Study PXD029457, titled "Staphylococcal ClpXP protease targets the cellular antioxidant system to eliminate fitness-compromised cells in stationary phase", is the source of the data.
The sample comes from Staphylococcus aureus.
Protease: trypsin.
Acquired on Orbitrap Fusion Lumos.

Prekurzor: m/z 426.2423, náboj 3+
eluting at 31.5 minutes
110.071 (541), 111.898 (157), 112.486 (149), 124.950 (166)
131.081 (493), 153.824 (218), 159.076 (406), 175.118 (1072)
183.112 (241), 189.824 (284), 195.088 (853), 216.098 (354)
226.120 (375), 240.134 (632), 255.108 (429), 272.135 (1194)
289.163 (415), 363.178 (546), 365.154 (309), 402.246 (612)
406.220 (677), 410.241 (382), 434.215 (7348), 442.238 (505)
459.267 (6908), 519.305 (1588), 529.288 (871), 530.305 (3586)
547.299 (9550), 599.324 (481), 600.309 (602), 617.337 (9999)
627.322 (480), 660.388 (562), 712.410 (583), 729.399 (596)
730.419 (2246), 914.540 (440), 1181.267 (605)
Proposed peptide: HGPAALLSAGLNR (prob. 99%)
Mods: none; Elemental formula: C55H93N19O16; Calculated mass: 1275.7048 Da; Precursor error: +0.2 ppm; Intensity explained: 94%; Backbone bonds with an ion: 10 of 12; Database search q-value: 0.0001; Source protein: Protein/nucleic acid deglycase HchA (hchA, P64312); Taxon: Staphylococcus aureus; Observed mass: 1275.705 Da; Specificity: one end was not made by the enzyme
Fragment annotation: y6 (617.337); b6 (547.299); b5 (434.215); y4 (459.267); y5 (530.305); y7 (730.419); a6 (519.305); y2-NH3 (272.135); y1 (175.118); b6-H2O (529.288); b2 (195.088); a5 (406.220); internal PAA (240.134); y3 (402.246); y6-NH3 (600.309); b8-H2O (729.399); y7-H2O (712.410); b7 (660.388); b4 (363.178); immonium H (110.071); y4-NH3 (442.238); internal SA-CO (131.081); y6-H2O (599.324); y9 (914.540); y2 (289.163); internal SA (159.076); internal GPA (226.120); internal SAG (216.098)